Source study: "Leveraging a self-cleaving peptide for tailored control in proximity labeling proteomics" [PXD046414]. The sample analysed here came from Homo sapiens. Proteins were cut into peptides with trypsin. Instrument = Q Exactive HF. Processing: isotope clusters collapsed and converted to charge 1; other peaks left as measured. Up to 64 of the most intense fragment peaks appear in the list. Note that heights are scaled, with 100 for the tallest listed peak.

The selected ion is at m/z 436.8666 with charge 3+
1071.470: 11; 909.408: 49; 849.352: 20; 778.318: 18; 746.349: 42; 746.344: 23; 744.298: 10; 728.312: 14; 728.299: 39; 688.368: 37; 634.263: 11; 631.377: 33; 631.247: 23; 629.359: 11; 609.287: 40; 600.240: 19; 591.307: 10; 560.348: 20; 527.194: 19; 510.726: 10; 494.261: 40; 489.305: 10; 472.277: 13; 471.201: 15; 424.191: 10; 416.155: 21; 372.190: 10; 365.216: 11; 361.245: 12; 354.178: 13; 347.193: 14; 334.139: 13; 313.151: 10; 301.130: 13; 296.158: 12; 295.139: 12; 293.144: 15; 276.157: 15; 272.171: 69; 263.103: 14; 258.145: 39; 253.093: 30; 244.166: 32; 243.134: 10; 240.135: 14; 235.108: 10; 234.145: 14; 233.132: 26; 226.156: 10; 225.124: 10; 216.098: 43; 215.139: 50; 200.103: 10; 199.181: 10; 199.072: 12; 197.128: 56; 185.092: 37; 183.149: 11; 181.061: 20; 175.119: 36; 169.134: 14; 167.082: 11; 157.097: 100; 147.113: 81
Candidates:
#1 SPSQYHDFAEK [very high, 99%]
Modified residues: none
Chemical formula: C58H81N15O20
Monoisotopic mass: 1307.5782 Da
Precursor mass error: -0.2 ppm
Intensity explained: 40%
Cleavages seen: 8 of 10
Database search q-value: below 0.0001
From protein: Transcription factor 20 (TCF20, Q9UGU0)
Location: 1005-1015
Observed mass: 1307.578 Da
Residues whose order the peaks leave open: S1-P2, S3-Q4
Peak identities:
* 147.113 = y1+
* 157.097 = a2+
* 167.082 = b2-H2O+
* 185.092 = b2+
* 258.145 = y2-H2O+
* 276.157 = y2+
* 295.139 = PSQ-H2O internal
* 313.151 = PSQ internal
* 334.139 = DFA internal
* 347.193 = y3+
* 416.155 = YHD internal
* 471.201 = HDFA internal
* 494.261 = y4+
* 510.726 = y8-NH3++
* 609.287 = y5+
* 728.299 = PSQYHD internal
* 746.349 = y6+
* 909.408 = y7+